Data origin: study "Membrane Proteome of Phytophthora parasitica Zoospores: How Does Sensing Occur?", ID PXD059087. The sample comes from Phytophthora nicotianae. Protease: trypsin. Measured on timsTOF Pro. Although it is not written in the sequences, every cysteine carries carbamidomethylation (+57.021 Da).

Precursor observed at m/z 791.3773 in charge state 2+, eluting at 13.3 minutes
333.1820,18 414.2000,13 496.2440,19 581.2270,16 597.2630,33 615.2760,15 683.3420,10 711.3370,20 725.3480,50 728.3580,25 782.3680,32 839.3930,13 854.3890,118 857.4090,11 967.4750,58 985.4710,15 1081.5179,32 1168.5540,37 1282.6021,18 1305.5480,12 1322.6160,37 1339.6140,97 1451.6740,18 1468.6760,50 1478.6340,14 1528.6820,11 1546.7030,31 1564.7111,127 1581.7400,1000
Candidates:
1. LEGNSNIEQTYGEK, probability 99%
Molecular formula: C66H104N18O27 | Precursor mass error: +5.2 ppm | Matched intensity: 86% | Cleavages seen: 11 of 13 | Neutral mass: 1580.740 Da | Residues whose order the peaks leave open: G12-K14
Interpreted peaks:
1581.7400  p
854.3890  y7
1339.6140  y12
967.4750  y8
725.3480  y6
1468.6760  y13
1168.5540  y10
597.2630  b6-H2O
782.3680  p-H2O++
1081.5179  y9
728.3580  b7
711.3370  b7-NH3
496.2440  y4
333.1820  y3
1282.6021  y11
615.2760  b6
985.4710  b9
839.3930  b8-H2O
414.2000  b4
857.4090  b8